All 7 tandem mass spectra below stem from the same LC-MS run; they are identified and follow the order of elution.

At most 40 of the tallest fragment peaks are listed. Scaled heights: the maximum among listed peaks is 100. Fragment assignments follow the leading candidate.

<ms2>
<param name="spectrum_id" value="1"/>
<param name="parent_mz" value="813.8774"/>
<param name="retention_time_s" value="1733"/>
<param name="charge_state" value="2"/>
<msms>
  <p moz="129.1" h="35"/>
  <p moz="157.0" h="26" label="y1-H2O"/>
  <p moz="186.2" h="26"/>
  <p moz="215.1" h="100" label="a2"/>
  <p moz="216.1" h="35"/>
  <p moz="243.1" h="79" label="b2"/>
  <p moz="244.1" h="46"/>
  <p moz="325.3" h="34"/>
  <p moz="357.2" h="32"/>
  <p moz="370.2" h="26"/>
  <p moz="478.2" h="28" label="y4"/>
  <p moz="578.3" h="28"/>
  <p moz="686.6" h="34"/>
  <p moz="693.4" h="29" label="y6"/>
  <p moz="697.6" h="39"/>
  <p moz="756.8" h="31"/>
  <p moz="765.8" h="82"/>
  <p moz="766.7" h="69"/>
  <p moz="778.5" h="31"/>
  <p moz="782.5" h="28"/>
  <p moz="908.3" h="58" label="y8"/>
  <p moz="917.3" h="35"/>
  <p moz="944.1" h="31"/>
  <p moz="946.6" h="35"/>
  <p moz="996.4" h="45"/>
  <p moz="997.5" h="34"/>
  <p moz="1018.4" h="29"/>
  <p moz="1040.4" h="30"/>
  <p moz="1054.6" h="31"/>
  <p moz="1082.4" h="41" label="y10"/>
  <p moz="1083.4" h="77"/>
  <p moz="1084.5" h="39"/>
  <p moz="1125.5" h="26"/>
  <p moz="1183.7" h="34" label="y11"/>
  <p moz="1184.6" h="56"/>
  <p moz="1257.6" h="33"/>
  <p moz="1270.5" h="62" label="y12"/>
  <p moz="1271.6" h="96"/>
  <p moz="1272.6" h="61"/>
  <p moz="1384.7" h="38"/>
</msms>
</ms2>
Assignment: ELLSTSSSQSQCAER isolated at M+1
ID confidence: secure, 99%
Could also be: nothing close
From protein: WD repeat-containing protein 91 (Wdr91, Q7TMQ7)
Residues the ladder does not order: E1-L2, S8-Q9, S10-Q11, C12-R15

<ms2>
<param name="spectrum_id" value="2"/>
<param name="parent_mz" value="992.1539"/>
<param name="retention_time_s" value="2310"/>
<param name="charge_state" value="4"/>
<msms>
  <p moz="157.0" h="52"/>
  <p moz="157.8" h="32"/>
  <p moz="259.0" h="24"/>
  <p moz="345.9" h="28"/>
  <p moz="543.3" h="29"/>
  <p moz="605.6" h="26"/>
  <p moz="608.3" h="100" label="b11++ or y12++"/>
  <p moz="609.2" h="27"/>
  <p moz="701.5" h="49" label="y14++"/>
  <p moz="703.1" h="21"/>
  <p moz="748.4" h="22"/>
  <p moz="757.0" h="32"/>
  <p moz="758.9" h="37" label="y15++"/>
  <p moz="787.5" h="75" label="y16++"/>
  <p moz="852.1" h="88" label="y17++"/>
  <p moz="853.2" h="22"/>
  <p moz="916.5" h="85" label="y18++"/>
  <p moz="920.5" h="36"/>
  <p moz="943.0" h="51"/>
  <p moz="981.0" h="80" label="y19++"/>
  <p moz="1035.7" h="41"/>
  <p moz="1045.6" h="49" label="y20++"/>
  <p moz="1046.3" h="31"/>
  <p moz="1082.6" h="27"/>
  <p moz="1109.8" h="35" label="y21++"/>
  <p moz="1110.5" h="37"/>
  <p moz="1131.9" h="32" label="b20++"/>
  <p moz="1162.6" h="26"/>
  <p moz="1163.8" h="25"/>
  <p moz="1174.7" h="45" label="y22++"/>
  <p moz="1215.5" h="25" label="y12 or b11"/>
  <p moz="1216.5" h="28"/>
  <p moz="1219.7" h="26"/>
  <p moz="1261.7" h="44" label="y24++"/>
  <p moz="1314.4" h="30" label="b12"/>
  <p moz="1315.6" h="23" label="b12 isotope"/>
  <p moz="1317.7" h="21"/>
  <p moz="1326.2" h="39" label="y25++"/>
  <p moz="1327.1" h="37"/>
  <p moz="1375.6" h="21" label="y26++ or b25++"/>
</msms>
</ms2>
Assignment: KAMDYSSSSEEVESSEEEEEEGDGEPSEGSRDTPGGR isolated at M+1
ID confidence: probable, 90%
Could also be: nothing close
From protein: Misshapen-like kinase 1 (Mink1, Q9JM52)
Residues the ladder does not order: K1-V12, G24-R37

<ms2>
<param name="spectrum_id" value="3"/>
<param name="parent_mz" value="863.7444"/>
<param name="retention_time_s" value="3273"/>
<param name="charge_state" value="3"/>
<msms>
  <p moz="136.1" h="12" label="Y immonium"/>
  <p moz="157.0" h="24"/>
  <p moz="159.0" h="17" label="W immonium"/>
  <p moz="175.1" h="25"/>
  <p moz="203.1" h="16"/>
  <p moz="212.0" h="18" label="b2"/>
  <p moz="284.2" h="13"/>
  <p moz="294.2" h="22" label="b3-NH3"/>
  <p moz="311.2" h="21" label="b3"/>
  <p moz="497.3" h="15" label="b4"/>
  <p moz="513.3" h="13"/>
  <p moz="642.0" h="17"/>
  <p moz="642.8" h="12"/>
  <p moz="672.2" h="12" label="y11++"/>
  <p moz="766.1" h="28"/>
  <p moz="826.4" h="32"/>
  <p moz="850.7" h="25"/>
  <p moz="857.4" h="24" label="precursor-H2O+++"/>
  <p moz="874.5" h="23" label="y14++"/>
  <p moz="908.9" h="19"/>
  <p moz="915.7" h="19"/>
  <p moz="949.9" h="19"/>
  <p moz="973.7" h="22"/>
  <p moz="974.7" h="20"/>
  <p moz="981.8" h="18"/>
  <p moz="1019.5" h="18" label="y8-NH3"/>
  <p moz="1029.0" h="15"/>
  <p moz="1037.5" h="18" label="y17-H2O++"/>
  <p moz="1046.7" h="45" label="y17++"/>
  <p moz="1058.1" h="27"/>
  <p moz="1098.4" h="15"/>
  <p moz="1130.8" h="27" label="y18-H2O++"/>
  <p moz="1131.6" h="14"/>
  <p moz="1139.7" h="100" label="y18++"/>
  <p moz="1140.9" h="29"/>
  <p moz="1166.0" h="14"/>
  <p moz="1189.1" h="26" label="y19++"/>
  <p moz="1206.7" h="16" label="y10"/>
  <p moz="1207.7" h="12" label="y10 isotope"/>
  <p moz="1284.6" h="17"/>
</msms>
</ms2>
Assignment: NPVWNETLQYHGITEEDMQRK isolated at M+1
ID confidence: probable, 90%
Could also be: nothing close
From protein: Rabphilin-3A (Rph3a, P47708)
Residues the ladder does not order: N1-P2, N5-T7, L8-Y10, G12-K21

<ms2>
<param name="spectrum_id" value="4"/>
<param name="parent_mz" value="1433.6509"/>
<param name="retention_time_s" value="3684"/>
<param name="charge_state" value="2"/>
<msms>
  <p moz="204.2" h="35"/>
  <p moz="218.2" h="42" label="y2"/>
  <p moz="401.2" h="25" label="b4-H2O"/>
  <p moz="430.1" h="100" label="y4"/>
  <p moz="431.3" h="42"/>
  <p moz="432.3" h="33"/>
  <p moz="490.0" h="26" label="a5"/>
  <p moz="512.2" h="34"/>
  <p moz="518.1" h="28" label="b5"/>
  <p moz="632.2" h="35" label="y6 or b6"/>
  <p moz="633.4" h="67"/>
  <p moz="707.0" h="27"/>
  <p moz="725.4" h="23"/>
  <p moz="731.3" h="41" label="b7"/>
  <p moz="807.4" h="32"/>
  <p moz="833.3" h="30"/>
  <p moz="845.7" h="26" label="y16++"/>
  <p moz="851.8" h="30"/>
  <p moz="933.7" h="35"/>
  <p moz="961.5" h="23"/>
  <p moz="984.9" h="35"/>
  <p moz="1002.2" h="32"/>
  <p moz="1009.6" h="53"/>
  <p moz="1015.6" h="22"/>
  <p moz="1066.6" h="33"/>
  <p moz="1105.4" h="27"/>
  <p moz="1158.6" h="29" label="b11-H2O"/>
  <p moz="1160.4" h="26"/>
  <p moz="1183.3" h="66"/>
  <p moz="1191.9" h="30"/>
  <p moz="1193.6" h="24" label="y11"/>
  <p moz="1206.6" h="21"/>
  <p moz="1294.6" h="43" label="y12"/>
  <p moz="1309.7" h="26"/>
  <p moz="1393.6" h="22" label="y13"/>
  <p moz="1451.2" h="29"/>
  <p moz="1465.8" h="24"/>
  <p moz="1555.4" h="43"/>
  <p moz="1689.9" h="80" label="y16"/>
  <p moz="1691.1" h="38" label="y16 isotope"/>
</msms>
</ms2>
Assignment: AMTDVNVTDTQPQAVTSDQ(+0.98)TEAMPDAK isolated at M+1
ID confidence: probable, 90%
Could also be: nothing close
From protein: Armadillo repeat containing, X-linked 4 (Armcx4, E9PWM3)
Residues the ladder does not order: A1-V5, N6-V7, T8-Q11, P12-A14, S17-M23, P24-D25, A26-K27

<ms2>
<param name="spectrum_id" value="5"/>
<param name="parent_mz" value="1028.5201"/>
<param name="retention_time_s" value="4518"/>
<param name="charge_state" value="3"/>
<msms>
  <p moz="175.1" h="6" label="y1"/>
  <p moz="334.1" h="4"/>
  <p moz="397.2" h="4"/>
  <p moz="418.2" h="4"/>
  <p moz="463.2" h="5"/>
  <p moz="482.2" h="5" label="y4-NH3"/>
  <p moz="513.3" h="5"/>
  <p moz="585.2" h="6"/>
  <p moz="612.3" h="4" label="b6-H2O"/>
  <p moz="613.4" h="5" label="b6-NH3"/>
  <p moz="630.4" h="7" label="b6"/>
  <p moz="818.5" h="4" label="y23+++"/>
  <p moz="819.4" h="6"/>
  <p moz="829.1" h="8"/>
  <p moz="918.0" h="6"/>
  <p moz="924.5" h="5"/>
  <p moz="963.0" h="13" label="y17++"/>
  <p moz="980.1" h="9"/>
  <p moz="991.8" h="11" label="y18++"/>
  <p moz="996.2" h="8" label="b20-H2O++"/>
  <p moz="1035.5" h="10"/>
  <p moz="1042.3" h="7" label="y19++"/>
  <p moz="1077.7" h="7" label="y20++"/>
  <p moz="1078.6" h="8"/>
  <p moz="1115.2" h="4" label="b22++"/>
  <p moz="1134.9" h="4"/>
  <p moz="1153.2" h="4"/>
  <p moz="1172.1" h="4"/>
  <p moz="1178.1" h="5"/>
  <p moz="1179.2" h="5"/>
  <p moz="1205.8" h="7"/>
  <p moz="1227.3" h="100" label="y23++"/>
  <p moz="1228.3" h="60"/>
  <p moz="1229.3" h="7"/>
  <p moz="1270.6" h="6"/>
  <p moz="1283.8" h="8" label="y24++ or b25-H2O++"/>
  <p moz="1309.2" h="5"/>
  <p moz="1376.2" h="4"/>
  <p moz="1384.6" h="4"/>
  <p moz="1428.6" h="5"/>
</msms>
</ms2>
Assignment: VSESNLPSDATGPFVLSGYSGYKQVQVPR isolated at M+1
ID confidence: probable, 90%
Could also be: nothing close
From protein: WD repeat-containing protein 91 (Wdr91, Q7TMQ7)
Residues the ladder does not order: V1-L6, P7-D9, P13-Y22, K23-P28

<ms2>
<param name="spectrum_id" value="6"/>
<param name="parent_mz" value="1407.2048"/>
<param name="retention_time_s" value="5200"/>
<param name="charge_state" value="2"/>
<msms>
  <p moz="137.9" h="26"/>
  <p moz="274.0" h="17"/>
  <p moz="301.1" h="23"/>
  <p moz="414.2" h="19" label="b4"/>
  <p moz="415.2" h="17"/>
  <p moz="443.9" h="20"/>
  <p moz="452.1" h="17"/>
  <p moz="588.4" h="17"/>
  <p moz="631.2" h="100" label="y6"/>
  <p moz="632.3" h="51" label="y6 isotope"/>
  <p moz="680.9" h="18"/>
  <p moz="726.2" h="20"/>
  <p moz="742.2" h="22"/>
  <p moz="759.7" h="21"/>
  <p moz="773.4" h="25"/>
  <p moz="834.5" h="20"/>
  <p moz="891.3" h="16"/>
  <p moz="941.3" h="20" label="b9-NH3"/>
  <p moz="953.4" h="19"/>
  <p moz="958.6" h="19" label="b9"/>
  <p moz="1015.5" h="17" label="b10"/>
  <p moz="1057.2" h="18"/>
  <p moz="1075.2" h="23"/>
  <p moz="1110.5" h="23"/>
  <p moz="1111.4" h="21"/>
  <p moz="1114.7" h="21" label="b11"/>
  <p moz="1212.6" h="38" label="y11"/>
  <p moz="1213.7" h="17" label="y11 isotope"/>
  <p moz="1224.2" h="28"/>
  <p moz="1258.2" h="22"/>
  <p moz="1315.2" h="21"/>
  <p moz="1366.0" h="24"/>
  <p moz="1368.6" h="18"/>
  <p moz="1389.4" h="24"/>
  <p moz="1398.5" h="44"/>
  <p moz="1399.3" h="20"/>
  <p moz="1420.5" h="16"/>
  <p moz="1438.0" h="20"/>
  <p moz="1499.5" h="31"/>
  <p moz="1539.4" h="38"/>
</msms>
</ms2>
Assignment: NIADLMTQAGVEELDPENKIPTAQKS isolated at M+1
ID confidence: probable, 90%
Could also be: nothing close
From protein: Heat shock factor-binding protein 1 (Hsbp1, Q9CQZ1)
Residues the ladder does not order: N1-D4, L5-A9, E12-D15, P16-I20, P21-S26

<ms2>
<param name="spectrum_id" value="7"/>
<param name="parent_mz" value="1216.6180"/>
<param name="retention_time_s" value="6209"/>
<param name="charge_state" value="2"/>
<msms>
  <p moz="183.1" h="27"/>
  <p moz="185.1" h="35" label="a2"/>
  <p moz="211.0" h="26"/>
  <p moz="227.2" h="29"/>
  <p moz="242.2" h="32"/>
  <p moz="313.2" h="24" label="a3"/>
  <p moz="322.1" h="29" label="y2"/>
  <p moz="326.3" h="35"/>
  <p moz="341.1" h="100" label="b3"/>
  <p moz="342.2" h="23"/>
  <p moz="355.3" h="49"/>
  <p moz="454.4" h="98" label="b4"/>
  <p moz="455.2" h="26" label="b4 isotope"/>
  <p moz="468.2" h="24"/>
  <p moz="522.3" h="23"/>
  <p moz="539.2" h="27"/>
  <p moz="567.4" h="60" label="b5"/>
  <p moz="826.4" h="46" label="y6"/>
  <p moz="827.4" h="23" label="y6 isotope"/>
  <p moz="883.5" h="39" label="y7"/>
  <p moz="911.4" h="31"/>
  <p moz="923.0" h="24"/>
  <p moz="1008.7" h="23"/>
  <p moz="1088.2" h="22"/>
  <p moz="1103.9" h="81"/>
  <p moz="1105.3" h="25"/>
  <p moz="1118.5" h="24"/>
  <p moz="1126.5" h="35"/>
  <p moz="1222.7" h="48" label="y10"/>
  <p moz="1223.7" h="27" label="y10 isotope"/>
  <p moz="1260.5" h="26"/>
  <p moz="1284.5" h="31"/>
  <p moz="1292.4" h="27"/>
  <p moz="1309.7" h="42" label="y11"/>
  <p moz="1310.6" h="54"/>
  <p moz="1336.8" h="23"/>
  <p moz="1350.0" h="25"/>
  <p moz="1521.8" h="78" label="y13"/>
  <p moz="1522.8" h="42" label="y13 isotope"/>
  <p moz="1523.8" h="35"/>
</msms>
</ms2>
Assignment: VLQLILDDPDSPQNGPPYFFR isolated at M+1
ID confidence: probable, 85%
Could also be: something else [outside chance, 15%]
From protein: Protocadherin Fat 2 (Fat2, Q5F226)
Residues the ladder does not order: V1-Q3, L6-D8, P9-D10, P12-N14, P16-F19, F20-R21

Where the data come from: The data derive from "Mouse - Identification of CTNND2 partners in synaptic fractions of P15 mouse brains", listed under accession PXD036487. The sample is from Mus musculus. Brain subcellular fractionation gave CHAPS-solubilised synaptic membranes; co-IP used anti-CTNND2 or IgG cross-linked to protein G magnetic beads; on-bead trypsin/LysC digestion; C18 StageTip desalting; LC-MS/MS on an Orbitrap Fusion. The protein sample was treated with trypsin for digestion. The instrument in this experiment was Orbitrap Fusion; ions were fragmented by HCD. Fragment masses are of low resolution, good to about 0.5 m/z.